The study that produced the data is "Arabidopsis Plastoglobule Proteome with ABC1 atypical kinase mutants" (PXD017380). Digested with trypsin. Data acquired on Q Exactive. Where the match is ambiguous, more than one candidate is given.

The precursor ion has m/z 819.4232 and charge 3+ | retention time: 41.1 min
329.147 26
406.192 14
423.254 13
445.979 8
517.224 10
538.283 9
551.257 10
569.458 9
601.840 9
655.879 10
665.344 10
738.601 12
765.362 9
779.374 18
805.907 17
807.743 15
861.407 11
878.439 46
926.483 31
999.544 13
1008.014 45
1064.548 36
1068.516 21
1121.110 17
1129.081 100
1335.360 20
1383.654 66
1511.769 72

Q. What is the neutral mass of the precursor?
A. The value is 2455.248 Da, the product of (m/z − 1.00728) and 3.

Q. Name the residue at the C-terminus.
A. Lysine [K].

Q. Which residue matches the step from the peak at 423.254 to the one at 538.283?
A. Gap 115.029: aspartate (D), residue mass 115.027.

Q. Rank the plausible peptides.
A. AQELYLQVKSEVEQC(cam)IDYLK
Confidence: 99%

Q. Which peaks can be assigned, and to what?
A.
329.147	b3
423.254	y3
538.283	y4
805.907	y13(2+)
861.407	y14-17(2+)
926.483	y15(2+)
1008.014	y16(2+)
1064.548	y17(2+)
1068.516	y8
1129.081	y18(2+)
1383.654	y11
1511.769	y12

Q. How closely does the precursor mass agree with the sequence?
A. Error +7.0 ppm vs. calculated m/z 819.4174.

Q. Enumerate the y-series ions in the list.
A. y3, y4, y8, y11, y12, y13, y15, y16, y17 and y18.

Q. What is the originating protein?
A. Phytyl ester synthase 2, chloroplastic (PES2, Q9LW26), residues 650 to 669; the same sequence is also encoded elsewhere (other genes: 3).